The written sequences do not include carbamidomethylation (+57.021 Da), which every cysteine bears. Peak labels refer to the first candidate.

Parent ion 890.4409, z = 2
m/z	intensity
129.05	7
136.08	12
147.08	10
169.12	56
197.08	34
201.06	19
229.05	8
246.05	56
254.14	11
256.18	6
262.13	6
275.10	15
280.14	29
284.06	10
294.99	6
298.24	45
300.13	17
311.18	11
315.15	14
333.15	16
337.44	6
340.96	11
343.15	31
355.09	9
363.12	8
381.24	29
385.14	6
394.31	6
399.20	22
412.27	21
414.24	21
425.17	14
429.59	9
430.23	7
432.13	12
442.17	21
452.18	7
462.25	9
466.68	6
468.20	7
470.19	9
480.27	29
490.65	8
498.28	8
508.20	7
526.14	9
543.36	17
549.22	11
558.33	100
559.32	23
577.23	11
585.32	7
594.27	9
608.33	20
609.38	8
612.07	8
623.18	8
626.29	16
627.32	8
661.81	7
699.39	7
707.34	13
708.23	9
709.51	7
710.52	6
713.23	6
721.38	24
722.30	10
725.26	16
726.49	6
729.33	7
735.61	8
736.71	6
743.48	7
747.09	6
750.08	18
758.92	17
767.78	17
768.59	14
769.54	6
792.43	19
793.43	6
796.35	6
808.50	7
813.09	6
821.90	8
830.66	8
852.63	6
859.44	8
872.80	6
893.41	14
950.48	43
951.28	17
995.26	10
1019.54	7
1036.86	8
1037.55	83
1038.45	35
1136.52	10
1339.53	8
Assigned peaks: 129.05 [y1-18], 136.08 [Imm-Y], 147.08 [y1], 229.05 [b2-17], 246.05 [b2], 275.10 [y3], 315.15 [a3], 343.15 [b3], 414.24 [a4], 425.17 [b4-17], 442.17 [b4], 543.36 [b5], 558.33 [y5], 559.32 [y5 isotope], 626.29 [b6-18], 721.38 [y6], 722.30 [y6 isotope], 743.48 [b7], 792.43 [y7], 793.43 [y7 isotope], 859.44 [a9], 893.41 [y8], 950.48 [y9], 951.28 [y9 isotope], 1019.54 [y10-18], 1037.55 [y10], 1038.45 [y10 isotope], 1136.52 [y11]
Leading candidate: MNPVTTVSGTAYPWGAK
Posterior probability: 0.99
Theoretical neutral mass: 1778.8662 Da | Precursor mass error: +0.6 ppm | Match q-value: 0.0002 | Source protein: 3-isopropylmalate dehydratase small subunit (leuD, A0ABU5LSR8) | Position in protein: 1-17 | Observed mass: 1778.867 Da

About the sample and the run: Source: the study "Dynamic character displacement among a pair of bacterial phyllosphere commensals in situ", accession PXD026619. The study covers Rhizobium sp. Leaf68 and Sphingomonas sp. Leaf257. Protease used: trypsin. Instrument used: Orbitrap Fusion. Fragmentation used: HCD. Fragment m/z values are accurate only to about 0.5.